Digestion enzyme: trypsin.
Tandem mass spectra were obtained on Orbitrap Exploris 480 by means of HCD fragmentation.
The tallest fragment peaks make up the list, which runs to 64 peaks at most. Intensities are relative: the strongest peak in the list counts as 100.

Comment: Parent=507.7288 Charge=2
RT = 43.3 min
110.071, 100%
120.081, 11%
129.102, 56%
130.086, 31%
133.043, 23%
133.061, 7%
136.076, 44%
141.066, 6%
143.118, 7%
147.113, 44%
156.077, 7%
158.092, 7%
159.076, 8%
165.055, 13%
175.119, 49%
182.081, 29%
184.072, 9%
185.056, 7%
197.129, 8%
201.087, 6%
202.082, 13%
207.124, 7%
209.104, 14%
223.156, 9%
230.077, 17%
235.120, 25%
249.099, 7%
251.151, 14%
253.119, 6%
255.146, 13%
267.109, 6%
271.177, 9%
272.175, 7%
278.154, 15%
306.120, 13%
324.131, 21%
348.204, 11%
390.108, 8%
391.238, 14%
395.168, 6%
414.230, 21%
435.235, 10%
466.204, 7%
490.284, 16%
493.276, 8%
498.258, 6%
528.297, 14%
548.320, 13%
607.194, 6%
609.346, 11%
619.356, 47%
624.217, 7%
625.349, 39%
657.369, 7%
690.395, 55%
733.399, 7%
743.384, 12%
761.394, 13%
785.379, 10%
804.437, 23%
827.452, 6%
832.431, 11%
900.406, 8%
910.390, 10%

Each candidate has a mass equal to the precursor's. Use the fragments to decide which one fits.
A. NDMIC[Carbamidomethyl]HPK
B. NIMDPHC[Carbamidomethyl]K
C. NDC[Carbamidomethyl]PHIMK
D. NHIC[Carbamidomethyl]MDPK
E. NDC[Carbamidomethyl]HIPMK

Choose C, NDC[Carbamidomethyl]PHIMK. Matching the b and y ions to the spectrum gives 4 for A, 2 for B, 10 for C, 2 for D and 7 for E.

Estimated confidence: 0.99
Explained peaks: 110.07 [immonium H], 129.10 [y(1)-H2O], 130.09 [y(1)-NH3], 133.04 [immonium C(cam)], 147.11 [y(1)], 202.08 [a(2)], 230.08 [b(2)], 278.15 [y(2)], 348.20 [int PHI], 390.11 [b(3)], 391.24 [y(3)], 528.30 [y(4)], 607.19 [b(5)-NH3], 624.22 [b(5)], 625.35 [y(5)], 785.38 [y(6)], 900.41 [y(7)]